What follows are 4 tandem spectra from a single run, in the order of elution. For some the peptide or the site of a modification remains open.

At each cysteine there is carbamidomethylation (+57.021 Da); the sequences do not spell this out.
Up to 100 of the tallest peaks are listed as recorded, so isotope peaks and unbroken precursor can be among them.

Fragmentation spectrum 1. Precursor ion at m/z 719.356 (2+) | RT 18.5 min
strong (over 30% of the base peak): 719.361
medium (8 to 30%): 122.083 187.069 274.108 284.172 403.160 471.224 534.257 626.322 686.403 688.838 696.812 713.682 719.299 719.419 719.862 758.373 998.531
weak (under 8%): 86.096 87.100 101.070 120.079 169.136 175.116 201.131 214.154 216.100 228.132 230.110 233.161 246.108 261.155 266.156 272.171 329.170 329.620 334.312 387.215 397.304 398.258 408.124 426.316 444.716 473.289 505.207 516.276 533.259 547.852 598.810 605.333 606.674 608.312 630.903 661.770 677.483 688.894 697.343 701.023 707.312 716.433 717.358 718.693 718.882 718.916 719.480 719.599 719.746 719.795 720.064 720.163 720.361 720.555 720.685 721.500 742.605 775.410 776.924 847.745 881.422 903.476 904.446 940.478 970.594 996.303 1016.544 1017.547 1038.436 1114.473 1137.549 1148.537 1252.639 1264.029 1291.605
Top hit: DASFIQ[Deamidated]NTYLHK
Reliability: confident
Marked peaks: precursor^2 = 719.36, b4-18 = 403.16, b2 = 187.07, y6-17 = 758.37, b5 = 534.26, y2 = 284.17, y10^2 = 626.32, b3 = 274.11, y7 = 904.45, a3 = 246.11, y6 = 775.41, y8 = 1017.55, b11 = 1291.61, Imm-F = 120.08, Imm-L/I = 86.10

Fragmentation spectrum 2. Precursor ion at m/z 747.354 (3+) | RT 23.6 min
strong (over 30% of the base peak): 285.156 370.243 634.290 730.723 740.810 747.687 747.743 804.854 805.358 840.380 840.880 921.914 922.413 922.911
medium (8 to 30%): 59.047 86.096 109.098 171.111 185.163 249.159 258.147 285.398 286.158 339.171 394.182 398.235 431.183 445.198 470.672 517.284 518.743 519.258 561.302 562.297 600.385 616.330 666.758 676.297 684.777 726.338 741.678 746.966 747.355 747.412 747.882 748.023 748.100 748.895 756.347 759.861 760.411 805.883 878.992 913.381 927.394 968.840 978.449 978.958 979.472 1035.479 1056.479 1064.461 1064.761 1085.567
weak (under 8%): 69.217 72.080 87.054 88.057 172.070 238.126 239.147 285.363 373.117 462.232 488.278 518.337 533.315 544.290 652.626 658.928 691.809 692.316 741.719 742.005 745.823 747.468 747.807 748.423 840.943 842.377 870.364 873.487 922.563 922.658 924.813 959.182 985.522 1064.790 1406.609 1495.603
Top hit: IGNIYAPEDCPDLCVNIVR + a sodium ion in place of a proton (+21.982 Da) (site open)
Reliability: probable
Marked peaks: b3 = 285.16, y3-17 = 370.24, y15^2 = 921.91, y15^2 isotope = 922.41, y14^2 = 840.38, y13^2 = 804.85, y13^2 isotope = 805.36, precursor^3 isotope = 747.69, y14^2 isotope = 840.88, y15^2 2nd isotope = 922.91, precursor^3 = 747.36, Imm-L/I = 86.10, b2 = 171.11, y17^2 = 1035.48, b5 = 561.30, precursor-17^3 = 741.68, y16^2 isotope = 978.96, y16^2 = 978.45, y15-17^2 = 913.38, y5 = 600.39, b4 = 398.24, b3 isotope = 286.16, y12^2 = 756.35, y6 = 760.41, y9 = 1085.57, Imm-N = 87.05, Imm-V = 72.08, int(CPD) = 373.12, int(NIYA) = 462.23, y11^2 isotope = 692.32, y11^2 = 691.81, y7 = 873.49, int(GN) = 172.07

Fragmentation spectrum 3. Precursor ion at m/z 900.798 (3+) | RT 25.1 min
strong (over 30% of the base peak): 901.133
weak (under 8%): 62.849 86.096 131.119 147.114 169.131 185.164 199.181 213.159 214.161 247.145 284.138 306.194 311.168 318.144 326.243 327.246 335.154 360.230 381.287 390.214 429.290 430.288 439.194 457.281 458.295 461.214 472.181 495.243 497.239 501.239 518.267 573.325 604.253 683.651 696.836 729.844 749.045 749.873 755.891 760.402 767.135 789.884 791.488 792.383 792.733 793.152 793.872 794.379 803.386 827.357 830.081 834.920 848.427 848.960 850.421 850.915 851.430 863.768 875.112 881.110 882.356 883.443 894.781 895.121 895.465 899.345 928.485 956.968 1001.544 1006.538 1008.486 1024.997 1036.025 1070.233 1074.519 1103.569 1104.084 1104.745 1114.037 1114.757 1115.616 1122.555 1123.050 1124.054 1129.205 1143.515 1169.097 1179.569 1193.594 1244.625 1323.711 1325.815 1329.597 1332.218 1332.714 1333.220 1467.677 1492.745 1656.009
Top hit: IVLMPVHTDADIDKIQLEIQAGSR with a potassium ion in place of a proton (+37.956 Da); the site is not settled
Reliability: probable
Marked peaks: b3 = 326.24, b2 = 213.16, y20^2 isotope = 1123.05, y20^2 = 1122.56, Imm-L/I = 86.10, b15^2 = 850.42, y22^2 = 1244.63, precursor-18^3 isotope = 895.12, b3 isotope = 327.25, y20-17^2 = 1114.04, a2 = 185.16, y9 = 1001.54, y7 = 760.40, a4 = 429.29, y22^3 = 830.08, b14^2 isotope = 794.38, b4 = 457.28, b2 isotope = 214.16, y14-18^2 = 803.39, y21^3 = 792.38, precursor-18^3 = 894.78, y5-17 = 501.24, y5 = 518.27, b14^2 = 793.87, b13^2 = 729.84, y4 = 390.21, b9 = 1006.54, y21-17^2 = 1179.57, b15^2 isotope = 850.92

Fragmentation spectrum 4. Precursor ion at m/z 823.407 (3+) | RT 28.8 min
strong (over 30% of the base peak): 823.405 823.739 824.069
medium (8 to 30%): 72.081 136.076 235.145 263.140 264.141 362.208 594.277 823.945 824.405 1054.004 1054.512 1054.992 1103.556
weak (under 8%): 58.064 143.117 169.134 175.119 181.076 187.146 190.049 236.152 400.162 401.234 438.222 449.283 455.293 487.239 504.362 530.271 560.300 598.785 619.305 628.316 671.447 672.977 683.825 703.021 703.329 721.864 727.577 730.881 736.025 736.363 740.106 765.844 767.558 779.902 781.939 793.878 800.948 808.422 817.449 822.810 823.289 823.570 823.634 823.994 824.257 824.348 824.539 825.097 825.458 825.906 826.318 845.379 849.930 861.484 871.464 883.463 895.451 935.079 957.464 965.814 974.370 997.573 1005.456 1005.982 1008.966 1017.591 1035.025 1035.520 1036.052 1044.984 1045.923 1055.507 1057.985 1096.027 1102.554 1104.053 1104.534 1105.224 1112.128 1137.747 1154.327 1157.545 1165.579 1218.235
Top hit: no peptide assigned

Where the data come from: For digestion, trypsin was used. Note that fragmentation was by CID.